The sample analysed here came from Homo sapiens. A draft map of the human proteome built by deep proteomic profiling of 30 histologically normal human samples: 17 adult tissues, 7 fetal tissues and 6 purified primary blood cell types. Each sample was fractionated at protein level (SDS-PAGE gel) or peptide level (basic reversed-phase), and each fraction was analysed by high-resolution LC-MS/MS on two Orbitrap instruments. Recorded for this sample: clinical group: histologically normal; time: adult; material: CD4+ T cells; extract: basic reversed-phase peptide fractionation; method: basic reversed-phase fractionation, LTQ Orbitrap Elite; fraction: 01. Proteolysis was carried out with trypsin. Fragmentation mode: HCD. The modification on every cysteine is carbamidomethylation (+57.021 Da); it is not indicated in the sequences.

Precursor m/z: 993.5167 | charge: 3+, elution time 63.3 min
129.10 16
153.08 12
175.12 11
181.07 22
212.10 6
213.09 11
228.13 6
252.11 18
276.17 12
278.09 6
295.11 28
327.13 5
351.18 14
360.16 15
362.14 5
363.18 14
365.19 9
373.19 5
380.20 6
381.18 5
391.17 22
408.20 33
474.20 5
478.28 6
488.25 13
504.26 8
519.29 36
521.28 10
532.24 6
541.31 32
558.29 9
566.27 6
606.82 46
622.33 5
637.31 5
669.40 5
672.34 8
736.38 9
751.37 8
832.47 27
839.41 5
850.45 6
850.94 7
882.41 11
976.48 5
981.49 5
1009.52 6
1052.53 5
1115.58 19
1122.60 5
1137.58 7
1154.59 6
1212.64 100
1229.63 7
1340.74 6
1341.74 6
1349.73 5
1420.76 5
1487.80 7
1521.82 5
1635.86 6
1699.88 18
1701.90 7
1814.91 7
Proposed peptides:
1. [+43.0058]-HNLITEMVALNPDFKPPADYKPPATR (fairly high, 90%)
Formula: C134H208N36O39S | Monoisotopic mass: 2977.5120 Da | Backbone bonds with an ion: 19 of 25 | Source protein: Splicing factor 1 (SF1, Q15637) | Position in protein: 110-135 | Precursor neutral mass: 2977.528 Da | Order not shown by the fragments: L10-N11, P12-D13, P17-D19, P22-A24
Interpreted peaks: 175.12 y1, 276.17 y2, 541.31 y5, 669.40 y6, 832.47 y7, 1115.58 y10, 558.29 y10^2+, 1212.64 y11, 606.82 y11^2+, 1340.74 y12, 1487.80 y13, 1699.88 y15, 1229.63 y22^2+, 181.07 b1, 295.11 b2, 408.20 b3, 521.28 b4, 622.33 b5, 751.37 b6, 882.41 b7, 981.49 b8, 1052.53 b9, 278.09 b2-17, 391.17 b3-17, 504.26 b4-17, 153.08 a1, 380.20 a3, 212.10 int NP, 213.09 int PD, 228.13 int NL, 327.13 int NPD, 360.16 int PDF, 362.14 int TEM, 381.18 int PPAD, 474.20 int NPDF, 488.25 int PDFK, 672.34 int PPADYK, 1341.74 y12 isotope